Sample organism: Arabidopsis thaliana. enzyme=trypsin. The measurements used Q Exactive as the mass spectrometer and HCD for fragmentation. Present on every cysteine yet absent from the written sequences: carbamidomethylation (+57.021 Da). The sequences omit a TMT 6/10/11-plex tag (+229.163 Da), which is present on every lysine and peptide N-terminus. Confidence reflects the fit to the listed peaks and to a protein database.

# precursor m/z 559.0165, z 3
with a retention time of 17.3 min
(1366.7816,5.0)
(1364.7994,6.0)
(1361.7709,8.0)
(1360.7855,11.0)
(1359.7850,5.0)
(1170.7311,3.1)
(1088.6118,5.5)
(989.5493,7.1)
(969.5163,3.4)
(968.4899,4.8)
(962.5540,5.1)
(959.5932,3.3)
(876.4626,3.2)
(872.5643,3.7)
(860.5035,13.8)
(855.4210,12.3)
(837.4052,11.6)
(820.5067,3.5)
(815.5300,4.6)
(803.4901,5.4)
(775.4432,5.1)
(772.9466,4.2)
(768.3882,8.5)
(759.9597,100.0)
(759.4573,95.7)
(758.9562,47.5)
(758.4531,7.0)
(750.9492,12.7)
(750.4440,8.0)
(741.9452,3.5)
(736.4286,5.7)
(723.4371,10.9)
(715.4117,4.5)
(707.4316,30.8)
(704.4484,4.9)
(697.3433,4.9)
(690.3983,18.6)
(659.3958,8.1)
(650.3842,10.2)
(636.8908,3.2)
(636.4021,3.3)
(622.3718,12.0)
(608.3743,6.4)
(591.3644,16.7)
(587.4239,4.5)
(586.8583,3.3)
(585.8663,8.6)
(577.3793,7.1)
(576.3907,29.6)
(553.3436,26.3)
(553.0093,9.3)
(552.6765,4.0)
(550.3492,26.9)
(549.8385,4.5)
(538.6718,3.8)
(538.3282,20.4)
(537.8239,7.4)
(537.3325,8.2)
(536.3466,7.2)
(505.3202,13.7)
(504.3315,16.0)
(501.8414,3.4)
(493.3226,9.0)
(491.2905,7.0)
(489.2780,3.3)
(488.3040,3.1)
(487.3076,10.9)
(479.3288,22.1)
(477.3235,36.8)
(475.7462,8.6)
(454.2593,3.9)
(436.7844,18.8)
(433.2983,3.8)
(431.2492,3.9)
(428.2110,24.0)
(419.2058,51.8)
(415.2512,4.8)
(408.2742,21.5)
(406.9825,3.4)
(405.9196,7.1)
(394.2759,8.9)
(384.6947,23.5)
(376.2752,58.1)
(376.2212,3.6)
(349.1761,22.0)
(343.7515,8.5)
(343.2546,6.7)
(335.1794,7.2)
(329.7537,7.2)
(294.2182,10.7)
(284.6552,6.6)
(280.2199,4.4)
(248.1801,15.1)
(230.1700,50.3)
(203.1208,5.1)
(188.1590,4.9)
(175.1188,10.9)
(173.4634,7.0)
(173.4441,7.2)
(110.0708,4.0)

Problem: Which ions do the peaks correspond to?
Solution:
230.1700 → whole tag
294.2182 → b(1)++
343.7515 → b(2)++
376.2752 → y(1)
408.2742 → b(3)++
428.2110 → internal LNAE
436.7844 → b(4)++
487.3076 → y(2)-H2O
493.3226 → b(5)++
505.3202 → y(2)
550.3492 → b(6)++
553.0093 → p-H2O+++
553.3436 → p-NH3+++
585.8663 → b(7)++
587.4239 → b(1)
650.3842 → b(8)++
690.3983 → y(4)
803.4901 → y(5)
815.5300 → b(3)
860.5035 → y(6)
872.5643 → b(4)
989.5493 → y(7)
1088.6118 → y(8)
1170.7311 → b(7)

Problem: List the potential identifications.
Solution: KVEGLNAEK
ID confidence: 99%

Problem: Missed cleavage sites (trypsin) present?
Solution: Missed cleavages: 1; C-terminal to K1.

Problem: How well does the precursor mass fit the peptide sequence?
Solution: From the calculated m/z, 559.0168, an error of -0.5 ppm follows.

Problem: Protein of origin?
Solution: Arginine-aspartate-rich RNA binding protein-like (LUC7RL, P94088), residues 163 to 171; it is shared, with other genes numbering 3.